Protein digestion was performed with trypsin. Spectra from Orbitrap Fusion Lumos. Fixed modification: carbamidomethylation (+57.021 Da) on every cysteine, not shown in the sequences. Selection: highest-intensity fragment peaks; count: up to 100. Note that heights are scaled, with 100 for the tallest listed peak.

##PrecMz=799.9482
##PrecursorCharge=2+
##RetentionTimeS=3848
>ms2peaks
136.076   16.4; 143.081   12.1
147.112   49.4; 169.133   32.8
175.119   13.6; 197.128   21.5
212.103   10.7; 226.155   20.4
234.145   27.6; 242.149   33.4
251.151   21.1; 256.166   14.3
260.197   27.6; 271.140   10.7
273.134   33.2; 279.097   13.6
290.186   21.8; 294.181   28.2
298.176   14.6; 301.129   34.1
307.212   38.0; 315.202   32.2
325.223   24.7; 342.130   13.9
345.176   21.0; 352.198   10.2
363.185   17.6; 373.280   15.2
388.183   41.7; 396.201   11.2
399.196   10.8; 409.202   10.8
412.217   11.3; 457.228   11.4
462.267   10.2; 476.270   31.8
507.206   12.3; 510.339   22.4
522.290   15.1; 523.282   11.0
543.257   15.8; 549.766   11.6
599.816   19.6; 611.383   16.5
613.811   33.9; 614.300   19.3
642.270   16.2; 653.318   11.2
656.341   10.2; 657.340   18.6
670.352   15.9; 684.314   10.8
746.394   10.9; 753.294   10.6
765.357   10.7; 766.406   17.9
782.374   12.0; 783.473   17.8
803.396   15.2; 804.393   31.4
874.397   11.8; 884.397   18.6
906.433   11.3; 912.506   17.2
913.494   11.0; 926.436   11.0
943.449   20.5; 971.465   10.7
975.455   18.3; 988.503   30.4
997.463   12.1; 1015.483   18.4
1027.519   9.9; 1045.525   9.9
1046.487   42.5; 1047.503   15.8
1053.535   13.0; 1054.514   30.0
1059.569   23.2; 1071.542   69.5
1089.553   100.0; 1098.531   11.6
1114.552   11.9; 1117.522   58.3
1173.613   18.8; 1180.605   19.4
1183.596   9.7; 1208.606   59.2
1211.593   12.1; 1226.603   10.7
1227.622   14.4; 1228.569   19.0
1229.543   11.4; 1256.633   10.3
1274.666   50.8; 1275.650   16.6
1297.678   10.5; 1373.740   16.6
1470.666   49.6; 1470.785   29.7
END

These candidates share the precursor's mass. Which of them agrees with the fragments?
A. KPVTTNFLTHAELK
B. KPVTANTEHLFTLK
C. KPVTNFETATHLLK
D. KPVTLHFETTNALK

C = KPVTNFETATHLLK.

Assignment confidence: 99%
Ions assigned: y1 +K 147.112 | y2 +L 260.197 | y3 +L 373.280 | y4 +H 510.339 | y5 +T 611.383 | y7 +TA 783.473 | y8 +E 912.506 | y9 +F 1059.569 | y10 +N 1173.613 | y11 +T 1274.666 | y12 +V 1373.740 | y13 +P 1470.785 | b2 +KP 226.155 | b3 +V 325.223 | b9 988.503 | b10 +T 1089.553 | b11 +H 1226.603 | b11 2+ 613.811 | b12 2+ +L 670.352 | b3-H2O 307.212 | b5-NH3 523.282 | b9-NH3 971.465 | b10-H2O 1071.542 | b11-H2O 1208.606 | int. PVT 298.176 | int. THL 352.198 | int. PVTN 412.217
Another precursor seems to contribute: HYIELHPEDFPAK (2+, m/z 798.40): b2 301.129 | y3 315.202 | y4 462.267 | b4 543.257 | b5 656.341 | y7 803.396 | y9 1053.535